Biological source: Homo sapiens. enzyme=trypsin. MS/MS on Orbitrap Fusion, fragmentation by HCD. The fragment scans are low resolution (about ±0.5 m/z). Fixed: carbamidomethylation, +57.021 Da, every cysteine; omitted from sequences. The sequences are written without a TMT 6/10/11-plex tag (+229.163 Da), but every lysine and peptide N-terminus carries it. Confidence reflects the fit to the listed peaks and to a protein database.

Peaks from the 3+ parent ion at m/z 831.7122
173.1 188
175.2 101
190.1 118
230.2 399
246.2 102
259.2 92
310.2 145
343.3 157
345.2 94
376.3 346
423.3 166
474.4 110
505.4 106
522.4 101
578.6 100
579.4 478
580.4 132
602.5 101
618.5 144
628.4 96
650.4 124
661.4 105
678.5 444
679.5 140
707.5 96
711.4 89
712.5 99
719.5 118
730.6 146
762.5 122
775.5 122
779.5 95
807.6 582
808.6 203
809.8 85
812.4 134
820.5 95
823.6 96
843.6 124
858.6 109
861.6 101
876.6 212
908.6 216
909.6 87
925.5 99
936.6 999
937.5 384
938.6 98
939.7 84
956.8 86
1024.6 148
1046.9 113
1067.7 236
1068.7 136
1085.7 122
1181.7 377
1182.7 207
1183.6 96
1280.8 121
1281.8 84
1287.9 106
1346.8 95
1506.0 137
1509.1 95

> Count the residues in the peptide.
Peptide length = 20 residues.

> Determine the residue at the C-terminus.
It is asparagine (N).

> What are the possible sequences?
YGEVEEMNVCDNLGDHLVGN
Estimated confidence: firm

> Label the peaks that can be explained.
{"190.1": "y2", "711.4": "y7", "938.6": "y9", "579.4": "b3", "678.5": "b4", "807.6": "b5", "936.6": "b6", "1067.7": "b7", "1181.7": "b8", "1280.8": "b9", "1046.9": "b16 2+", "522.4": "y5-NH3", "779.5": "y14 2+ or a5", "908.6": "y16 2+ or a6", "580.4": "b3 isotope", "679.5": "b4 isotope", "808.6": "b5 isotope", "937.5": "b6 isotope", "1068.7": "b7 isotope", "1182.7": "b8 isotope", "1281.8": "b9 isotope"}

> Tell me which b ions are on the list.
b3, b4, b5, b6, b7, b8, b9 and b16.

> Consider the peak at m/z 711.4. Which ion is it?
It is y7 at m/z 711.4: the last 7 residues (GDHLVGN), charge 1+.

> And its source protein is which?
Splicing factor U2AF 35 kDa subunit (U2AF1, Q01081), residues 93 to 112.

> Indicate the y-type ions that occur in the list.
y2, y7 and y9.